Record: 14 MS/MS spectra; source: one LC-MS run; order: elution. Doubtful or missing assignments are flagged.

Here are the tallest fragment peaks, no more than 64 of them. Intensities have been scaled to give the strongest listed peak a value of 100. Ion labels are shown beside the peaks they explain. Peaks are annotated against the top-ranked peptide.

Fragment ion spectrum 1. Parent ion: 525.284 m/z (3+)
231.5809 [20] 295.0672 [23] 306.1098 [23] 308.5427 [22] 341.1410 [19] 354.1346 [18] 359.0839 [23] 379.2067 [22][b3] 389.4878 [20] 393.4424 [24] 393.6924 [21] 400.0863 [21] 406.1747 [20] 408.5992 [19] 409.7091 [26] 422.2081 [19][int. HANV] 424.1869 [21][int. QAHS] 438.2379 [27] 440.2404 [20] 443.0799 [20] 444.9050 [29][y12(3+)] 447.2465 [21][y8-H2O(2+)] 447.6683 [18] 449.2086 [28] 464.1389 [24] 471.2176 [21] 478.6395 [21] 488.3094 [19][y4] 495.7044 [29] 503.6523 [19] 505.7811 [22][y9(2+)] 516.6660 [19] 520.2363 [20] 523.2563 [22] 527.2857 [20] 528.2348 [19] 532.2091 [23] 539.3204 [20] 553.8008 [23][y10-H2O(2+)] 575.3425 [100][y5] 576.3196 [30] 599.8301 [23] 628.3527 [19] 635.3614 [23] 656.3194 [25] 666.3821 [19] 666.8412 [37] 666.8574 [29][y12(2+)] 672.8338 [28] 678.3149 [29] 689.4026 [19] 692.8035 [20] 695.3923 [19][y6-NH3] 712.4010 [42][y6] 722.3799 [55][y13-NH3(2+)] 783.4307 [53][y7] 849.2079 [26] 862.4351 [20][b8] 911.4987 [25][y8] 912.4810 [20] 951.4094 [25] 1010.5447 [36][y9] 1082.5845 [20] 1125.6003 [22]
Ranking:
1) IQHANVQAHSSLIR [0.99]
Molecular formula: C67H112N24O20
Bond coverage: 8 of 13
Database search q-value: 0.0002
Precursor neutral mass: 1572.830 Da

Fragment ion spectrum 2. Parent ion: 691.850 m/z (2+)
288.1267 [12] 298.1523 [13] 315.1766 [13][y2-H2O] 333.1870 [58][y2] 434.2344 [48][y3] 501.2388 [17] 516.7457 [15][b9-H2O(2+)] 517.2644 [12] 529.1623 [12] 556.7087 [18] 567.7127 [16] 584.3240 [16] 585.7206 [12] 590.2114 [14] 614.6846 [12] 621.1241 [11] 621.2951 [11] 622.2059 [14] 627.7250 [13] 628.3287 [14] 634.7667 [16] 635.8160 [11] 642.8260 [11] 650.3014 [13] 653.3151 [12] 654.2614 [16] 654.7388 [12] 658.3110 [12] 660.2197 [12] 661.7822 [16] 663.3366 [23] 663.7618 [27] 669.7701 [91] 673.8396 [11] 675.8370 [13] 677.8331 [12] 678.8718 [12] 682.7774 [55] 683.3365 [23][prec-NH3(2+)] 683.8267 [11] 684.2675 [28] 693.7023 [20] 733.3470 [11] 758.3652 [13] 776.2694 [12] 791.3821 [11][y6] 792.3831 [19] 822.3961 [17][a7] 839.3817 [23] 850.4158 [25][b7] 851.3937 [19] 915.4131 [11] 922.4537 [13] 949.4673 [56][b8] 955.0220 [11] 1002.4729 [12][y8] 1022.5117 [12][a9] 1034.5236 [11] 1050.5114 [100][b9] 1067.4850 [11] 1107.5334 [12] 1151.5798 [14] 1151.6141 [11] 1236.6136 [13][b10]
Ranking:
1) [-18.0106]-ELRPNEEVTWK [0.30]
Precursor neutral mass: 1381.685 Da

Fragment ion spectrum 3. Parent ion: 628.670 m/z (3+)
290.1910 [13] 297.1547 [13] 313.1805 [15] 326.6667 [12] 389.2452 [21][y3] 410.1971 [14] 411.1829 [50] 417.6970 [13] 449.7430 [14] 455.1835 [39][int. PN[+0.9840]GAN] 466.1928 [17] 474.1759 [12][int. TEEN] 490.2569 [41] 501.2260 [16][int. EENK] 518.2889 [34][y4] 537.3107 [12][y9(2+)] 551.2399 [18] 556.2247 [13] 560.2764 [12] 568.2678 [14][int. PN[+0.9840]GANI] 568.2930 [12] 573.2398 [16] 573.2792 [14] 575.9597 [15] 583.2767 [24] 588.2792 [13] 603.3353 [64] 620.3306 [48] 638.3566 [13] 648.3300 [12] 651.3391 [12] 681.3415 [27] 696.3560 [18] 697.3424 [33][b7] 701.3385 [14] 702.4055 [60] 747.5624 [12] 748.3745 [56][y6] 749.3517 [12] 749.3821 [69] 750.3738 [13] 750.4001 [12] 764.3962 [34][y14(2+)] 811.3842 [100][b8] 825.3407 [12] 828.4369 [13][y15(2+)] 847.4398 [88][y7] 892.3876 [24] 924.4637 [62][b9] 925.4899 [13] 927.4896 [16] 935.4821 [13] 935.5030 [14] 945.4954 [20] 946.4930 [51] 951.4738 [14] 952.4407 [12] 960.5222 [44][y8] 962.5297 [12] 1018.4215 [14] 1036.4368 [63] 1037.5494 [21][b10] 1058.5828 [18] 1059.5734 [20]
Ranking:
1) DLKPN[+0.9840]GANILVTEENKK [0.50]
2) DLKPNGAN[+0.9840]ILVTEENKK [0.40]
The fragments leave the site open.
Precursor neutral mass: 1882.988 Da

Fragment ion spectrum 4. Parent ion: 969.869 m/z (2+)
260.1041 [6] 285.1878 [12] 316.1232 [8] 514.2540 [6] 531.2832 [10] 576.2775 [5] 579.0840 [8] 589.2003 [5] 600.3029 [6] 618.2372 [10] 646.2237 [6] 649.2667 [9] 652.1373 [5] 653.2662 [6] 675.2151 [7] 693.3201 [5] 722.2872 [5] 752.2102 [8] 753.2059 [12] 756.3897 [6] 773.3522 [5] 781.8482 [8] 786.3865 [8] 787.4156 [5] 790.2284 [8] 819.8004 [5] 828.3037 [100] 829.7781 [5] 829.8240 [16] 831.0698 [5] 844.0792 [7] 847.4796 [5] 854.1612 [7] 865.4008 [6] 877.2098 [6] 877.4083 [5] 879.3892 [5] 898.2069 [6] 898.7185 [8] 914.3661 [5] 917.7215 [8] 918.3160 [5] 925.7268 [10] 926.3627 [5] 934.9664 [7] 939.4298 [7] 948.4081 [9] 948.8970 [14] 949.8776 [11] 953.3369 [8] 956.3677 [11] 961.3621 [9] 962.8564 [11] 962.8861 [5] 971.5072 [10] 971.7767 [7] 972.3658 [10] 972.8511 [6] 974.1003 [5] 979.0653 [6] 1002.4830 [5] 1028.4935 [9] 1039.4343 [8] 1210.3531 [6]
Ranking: no peptide assigned
Precursor neutral mass: 1937.723 Da

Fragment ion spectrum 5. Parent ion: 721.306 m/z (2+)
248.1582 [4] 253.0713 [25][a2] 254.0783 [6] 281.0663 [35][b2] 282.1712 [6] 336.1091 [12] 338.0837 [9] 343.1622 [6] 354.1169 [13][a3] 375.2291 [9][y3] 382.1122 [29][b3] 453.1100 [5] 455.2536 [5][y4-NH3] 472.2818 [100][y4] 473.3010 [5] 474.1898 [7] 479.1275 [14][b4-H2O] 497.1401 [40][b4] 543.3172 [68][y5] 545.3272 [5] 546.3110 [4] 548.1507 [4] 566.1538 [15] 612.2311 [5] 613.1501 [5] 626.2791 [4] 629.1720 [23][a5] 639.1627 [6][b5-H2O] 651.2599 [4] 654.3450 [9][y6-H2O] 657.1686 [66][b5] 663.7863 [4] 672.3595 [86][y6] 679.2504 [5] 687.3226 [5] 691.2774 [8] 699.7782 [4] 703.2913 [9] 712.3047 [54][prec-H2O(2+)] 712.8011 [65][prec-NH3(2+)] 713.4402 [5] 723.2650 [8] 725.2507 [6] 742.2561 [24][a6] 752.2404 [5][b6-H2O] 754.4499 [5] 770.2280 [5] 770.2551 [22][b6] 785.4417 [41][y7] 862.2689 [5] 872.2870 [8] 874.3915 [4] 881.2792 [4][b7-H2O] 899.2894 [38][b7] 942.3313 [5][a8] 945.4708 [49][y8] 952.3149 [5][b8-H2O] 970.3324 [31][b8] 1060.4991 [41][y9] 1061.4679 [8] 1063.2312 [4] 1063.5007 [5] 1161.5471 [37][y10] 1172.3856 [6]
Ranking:
1) C[+39.9949]HTDC[+57.0215]LEAPLSR [0.75]
Precursor neutral mass: 1440.597 Da

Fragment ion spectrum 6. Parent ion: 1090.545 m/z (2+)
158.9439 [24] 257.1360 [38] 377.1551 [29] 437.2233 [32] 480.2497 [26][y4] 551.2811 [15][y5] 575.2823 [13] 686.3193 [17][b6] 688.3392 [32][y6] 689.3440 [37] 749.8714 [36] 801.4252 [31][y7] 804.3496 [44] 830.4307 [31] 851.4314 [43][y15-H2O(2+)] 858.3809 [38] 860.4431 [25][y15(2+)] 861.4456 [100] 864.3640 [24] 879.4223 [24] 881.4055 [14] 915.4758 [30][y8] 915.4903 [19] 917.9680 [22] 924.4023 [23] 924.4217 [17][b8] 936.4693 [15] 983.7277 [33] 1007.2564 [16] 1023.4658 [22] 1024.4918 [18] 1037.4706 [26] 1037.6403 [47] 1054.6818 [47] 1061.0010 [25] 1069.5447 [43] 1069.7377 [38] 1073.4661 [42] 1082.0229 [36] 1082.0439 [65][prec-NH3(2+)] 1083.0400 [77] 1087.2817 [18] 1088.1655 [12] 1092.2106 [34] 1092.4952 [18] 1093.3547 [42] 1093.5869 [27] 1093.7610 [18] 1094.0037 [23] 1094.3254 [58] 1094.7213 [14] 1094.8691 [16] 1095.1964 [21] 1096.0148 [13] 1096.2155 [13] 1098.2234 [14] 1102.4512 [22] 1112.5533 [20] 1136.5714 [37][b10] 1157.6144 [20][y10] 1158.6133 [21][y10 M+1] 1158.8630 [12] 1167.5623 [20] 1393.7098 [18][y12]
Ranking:
1) AFQNPQTHVIENLHAAAYR [0.99]
Molecular formula: C97H146N30O28
Bond coverage: 11 of 18
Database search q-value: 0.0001
Precursor neutral mass: 2179.075 Da

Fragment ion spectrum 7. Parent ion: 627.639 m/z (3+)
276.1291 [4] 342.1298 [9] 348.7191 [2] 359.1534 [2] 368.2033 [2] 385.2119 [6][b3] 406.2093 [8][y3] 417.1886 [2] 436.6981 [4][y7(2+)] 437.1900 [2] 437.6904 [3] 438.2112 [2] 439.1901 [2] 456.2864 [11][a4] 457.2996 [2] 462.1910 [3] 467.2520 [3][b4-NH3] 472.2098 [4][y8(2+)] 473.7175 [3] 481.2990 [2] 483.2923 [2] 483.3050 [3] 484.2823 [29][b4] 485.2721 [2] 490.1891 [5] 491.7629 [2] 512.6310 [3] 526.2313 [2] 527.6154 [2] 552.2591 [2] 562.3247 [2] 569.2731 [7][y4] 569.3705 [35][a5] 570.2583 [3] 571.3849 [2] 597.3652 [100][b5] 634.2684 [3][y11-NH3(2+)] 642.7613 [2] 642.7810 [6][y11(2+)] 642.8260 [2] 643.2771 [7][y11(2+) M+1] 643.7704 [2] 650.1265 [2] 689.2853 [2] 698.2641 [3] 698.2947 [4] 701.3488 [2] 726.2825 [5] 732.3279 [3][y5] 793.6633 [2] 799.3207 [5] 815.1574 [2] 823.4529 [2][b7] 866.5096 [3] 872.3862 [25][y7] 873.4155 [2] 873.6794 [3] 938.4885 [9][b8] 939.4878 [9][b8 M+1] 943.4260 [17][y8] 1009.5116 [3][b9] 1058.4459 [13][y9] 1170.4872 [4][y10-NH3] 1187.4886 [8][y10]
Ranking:
1) IRDVLPEDAGT[-18.0106]YYC[+57.0215]VK [0.85]
Molecular formula: C84H129N21O26S
Bond coverage: 10 of 15
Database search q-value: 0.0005
Precursor neutral mass: 1879.895 Da

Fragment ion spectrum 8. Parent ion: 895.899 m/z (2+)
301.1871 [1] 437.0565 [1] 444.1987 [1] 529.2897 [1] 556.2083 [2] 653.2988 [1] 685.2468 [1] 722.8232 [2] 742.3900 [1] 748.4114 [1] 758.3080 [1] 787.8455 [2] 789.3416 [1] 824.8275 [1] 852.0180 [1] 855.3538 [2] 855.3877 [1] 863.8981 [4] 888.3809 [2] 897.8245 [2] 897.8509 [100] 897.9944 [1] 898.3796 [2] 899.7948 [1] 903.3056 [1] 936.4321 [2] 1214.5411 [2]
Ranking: not identified
Precursor neutral mass: 1789.783 Da

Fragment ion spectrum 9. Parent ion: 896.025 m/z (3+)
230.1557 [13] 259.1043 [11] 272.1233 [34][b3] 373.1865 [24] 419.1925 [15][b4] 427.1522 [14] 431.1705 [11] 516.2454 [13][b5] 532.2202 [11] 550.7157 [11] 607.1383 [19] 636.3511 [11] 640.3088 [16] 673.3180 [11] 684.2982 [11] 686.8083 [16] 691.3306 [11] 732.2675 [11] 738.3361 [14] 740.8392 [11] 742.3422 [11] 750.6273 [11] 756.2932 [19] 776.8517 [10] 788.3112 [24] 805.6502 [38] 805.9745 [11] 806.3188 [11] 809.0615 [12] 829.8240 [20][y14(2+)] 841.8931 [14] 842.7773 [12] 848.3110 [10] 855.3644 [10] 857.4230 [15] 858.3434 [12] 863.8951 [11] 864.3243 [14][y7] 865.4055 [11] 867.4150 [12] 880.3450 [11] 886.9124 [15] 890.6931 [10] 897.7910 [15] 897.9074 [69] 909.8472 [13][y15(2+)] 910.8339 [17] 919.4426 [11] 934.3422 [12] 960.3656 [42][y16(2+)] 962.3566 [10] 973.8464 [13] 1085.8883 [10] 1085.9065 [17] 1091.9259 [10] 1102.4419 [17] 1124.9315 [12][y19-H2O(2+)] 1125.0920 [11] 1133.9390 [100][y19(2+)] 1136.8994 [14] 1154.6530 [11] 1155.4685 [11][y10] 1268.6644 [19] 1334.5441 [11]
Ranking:
1) GDVFPSYTC[+57.0215]TC[+57.0215]LEGYAGSHC[+57.0215]EM[+15.9949]K with an M+1 precursor [0.90]
Molecular formula: C112H165N29O40S4
Bond coverage: 8 of 22
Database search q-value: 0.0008
Precursor neutral mass: 2685.053 Da (M+1 peak)

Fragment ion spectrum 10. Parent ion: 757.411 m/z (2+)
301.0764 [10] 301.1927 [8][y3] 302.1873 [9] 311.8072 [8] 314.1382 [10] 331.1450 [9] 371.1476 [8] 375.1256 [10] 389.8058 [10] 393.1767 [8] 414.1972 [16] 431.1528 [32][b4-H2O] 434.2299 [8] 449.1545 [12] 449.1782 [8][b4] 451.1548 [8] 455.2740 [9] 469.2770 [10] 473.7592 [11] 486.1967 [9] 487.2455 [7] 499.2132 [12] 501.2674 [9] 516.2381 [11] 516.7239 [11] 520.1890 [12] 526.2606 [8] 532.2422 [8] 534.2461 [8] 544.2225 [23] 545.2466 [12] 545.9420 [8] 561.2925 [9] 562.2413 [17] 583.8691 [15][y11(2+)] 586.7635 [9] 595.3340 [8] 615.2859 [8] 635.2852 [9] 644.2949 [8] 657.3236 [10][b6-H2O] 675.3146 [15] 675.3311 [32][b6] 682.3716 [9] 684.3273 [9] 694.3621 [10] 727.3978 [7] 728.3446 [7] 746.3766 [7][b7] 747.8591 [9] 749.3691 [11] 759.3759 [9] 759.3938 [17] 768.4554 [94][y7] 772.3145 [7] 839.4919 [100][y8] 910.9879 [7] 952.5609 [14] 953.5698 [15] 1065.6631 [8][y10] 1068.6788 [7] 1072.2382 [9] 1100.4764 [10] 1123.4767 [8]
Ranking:
1) SEMTLLAPEIKPGK [0.55]
Precursor neutral mass: 1512.807 Da

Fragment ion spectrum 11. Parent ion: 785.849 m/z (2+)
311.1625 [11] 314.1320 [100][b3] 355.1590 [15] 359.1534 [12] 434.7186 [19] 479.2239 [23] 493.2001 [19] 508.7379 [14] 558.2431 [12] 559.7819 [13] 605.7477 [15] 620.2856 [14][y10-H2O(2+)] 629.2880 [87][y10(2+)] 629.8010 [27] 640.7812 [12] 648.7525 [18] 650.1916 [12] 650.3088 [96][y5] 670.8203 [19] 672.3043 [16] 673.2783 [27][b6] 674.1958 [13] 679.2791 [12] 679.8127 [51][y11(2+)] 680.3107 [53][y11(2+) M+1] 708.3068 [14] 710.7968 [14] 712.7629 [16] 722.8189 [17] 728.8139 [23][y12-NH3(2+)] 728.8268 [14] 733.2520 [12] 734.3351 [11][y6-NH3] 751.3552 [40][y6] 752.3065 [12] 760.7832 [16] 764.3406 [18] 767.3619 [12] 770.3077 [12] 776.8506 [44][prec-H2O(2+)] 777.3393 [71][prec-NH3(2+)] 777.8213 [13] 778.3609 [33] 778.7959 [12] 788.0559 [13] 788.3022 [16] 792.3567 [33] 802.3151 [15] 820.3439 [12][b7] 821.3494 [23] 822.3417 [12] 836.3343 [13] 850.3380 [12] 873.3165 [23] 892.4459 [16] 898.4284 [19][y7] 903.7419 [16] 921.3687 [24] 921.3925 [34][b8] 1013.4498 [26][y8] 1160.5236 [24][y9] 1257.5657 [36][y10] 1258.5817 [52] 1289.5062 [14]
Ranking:
1) PDTPFDFTPENYK [0.99]
Molecular formula: C73H99N15O24
Bond coverage: 7 of 12
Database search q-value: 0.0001
Precursor neutral mass: 1569.683 Da

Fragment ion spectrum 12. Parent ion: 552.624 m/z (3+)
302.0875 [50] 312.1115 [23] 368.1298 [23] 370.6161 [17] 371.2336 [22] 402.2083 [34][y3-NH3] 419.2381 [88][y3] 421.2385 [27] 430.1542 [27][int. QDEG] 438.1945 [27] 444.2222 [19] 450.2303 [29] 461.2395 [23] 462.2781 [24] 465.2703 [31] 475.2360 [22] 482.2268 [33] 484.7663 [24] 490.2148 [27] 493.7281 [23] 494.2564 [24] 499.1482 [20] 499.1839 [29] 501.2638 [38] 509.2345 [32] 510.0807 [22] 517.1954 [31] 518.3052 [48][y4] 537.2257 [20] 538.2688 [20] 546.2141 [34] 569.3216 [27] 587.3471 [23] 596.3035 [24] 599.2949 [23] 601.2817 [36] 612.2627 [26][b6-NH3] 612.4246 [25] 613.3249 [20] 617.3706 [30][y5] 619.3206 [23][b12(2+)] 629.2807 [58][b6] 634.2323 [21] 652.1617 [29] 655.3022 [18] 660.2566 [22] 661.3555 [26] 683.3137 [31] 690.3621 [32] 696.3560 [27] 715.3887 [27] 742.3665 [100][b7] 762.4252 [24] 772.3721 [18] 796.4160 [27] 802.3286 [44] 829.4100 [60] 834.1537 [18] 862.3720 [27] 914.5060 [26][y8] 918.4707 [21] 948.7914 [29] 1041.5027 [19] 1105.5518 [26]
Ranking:
1) KAQDEGLLS[-18.0106]DVVPFR [0.20]
2) KAQDEGLLSD[-18.0106]VVPFR [0.20]
The fragments leave the site open.
Precursor neutral mass: 1654.850 Da

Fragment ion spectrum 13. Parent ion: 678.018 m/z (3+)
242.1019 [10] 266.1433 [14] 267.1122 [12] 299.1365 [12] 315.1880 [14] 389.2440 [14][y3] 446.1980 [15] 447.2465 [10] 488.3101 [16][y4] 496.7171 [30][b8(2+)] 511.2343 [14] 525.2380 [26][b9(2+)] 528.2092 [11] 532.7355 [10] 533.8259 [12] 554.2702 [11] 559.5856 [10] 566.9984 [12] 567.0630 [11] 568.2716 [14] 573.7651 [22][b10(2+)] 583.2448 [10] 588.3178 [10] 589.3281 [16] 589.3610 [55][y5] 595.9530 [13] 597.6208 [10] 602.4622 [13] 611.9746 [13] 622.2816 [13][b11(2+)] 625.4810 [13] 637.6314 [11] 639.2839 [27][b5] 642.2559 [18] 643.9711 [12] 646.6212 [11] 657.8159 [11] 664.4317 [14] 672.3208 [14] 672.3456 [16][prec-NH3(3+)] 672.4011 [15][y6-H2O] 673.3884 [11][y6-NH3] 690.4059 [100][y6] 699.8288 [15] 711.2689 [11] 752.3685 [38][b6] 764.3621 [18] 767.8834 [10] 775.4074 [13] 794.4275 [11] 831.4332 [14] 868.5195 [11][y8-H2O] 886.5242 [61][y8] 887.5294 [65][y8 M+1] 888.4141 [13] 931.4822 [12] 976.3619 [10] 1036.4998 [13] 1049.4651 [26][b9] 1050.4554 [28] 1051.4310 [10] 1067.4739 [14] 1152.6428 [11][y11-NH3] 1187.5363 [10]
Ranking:
1) C[+57.0215]DLHLLE[-18.0106]EGPPVTTVLTR [0.45]
2) C[+57.0215]DLHLLEE[-18.0106]GPPVTTVLTR [0.45]
The fragments leave the site open.
Precursor neutral mass: 2031.032 Da

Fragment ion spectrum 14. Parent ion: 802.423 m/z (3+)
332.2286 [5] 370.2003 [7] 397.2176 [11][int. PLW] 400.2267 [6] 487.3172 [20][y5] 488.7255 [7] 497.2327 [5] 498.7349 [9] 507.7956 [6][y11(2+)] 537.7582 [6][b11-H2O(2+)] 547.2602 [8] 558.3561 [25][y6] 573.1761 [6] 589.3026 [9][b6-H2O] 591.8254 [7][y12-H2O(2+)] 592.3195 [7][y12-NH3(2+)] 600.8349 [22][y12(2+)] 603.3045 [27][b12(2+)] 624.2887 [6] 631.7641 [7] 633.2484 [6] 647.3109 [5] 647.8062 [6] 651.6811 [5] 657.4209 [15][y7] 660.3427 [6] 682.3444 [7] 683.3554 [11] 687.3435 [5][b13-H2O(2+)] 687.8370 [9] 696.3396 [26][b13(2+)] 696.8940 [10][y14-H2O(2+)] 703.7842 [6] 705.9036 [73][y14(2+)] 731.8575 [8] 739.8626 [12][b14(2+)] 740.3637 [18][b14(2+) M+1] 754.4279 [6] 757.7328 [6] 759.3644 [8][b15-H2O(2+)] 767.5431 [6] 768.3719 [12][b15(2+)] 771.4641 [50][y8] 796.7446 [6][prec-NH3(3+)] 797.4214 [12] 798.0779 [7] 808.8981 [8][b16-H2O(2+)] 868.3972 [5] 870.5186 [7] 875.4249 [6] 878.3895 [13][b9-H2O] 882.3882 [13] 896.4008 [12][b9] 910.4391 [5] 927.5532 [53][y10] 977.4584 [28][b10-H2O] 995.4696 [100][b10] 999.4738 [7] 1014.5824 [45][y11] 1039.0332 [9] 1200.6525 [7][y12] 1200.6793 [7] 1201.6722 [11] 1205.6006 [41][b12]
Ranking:
1) IIGEHGDSSVPLWSGVNVAGVALK [0.90]
Molecular formula: C108H173N29O33
Bond coverage: 10 of 23
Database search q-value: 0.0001
Precursor neutral mass: 2404.247 Da

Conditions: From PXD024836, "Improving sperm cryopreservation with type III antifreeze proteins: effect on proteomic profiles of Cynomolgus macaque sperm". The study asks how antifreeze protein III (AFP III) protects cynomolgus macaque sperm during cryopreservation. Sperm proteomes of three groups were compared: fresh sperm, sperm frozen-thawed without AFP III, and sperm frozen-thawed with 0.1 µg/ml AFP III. The sample: organism: Macaca fascicularis; material: sperm. Proteolysis was carried out with trypsin. These spectra were measured on timsTOF Pro.